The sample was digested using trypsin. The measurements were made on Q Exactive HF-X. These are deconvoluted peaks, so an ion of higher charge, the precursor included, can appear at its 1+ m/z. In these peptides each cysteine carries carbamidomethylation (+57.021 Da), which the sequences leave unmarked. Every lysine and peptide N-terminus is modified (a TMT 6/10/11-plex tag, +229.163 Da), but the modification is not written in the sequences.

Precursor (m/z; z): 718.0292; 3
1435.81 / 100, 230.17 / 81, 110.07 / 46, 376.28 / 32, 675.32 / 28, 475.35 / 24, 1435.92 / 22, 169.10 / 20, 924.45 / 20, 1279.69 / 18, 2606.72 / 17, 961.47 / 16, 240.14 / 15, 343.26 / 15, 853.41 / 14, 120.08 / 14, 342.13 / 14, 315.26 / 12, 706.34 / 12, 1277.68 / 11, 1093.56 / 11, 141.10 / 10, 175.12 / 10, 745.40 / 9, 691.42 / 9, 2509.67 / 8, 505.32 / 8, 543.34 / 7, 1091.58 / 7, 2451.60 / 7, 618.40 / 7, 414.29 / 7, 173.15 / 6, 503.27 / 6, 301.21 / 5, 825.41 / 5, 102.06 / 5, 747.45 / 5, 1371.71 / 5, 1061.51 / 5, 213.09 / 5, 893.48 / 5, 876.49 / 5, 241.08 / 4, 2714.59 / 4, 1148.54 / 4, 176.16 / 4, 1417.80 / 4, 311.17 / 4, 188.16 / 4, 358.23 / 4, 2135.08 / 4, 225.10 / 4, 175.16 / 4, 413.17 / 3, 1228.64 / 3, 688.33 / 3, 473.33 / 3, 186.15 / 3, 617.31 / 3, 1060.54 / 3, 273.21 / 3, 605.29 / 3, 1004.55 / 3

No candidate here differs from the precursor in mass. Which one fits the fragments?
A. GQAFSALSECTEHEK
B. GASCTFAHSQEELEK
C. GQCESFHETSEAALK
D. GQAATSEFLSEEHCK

Choice B, GASCTFAHSQEELEK. The b and y ion matches total 2 for A, 15 for B, 1 for C and 2 for D.

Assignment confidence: 98%
Peak assignments: cleaved tag (230.17); immonium H (110.07); y1 (376.28); b7 (924.45); b6 (853.41); immonium F (120.08); b5 (706.34); y2 (505.32); y7 (1091.58); y3 (618.40); a6 (825.41); immonium E (102.06); y4 (747.45); b8 (1061.51); y5 (876.49); b9 (1148.54); b2 (358.23); y8 (1228.64); b5-H2O (688.33); b4 (605.29); y6 (1004.55)